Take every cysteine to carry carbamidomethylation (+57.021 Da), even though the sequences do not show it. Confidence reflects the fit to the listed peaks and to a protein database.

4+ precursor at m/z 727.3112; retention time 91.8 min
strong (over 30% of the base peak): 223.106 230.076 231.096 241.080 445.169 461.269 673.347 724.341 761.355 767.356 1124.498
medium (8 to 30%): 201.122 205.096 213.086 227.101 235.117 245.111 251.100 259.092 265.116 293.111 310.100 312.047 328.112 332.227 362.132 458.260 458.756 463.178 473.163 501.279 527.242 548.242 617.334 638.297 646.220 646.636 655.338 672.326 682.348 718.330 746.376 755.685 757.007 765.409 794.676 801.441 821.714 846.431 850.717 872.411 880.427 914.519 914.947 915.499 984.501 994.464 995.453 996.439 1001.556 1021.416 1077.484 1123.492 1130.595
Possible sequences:
#1 EESYES[Phospho]SGEHESLTMESLKPDEGKK, 40%
#2 EES[Phospho]YESSGEHESLTMESLKPDEGKK, 30%
#3 EESYESS[Phospho]GEHESLTMESLKPDEGKK, 20%
#4 EESY[Phospho]ESSGEHESLTMESLKPDEGKK, 5%
Positional isomers that this scan does not fully resolve.
Organism: Rattus norvegicus
Neutral mass: 2905.216 Da
Peaks accounted for (first sequence): 673.347 -> y6; 231.096 -> a2; 461.269 -> y4; 241.080 -> b2-H2O; 527.242 -> internal PDEGK; 801.441 -> y7; 328.112 -> b3-H2O; 259.092 -> b2; 1001.556 -> y9; 458.260 -> internal ESLK; 655.338 -> y6-H2O; 846.431 -> y15++; 332.227 -> y3; 1130.595 -> y10; 501.279 -> y9++; 914.947 -> y16++; 757.007 -> y20+++; 672.326 -> y18+++; 914.519 -> y8

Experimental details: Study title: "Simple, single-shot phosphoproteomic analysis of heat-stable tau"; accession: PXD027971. The study's record names Macaca mulatta and Rattus norvegicus. The digestion used trypsin. Instrument | Q Exactive.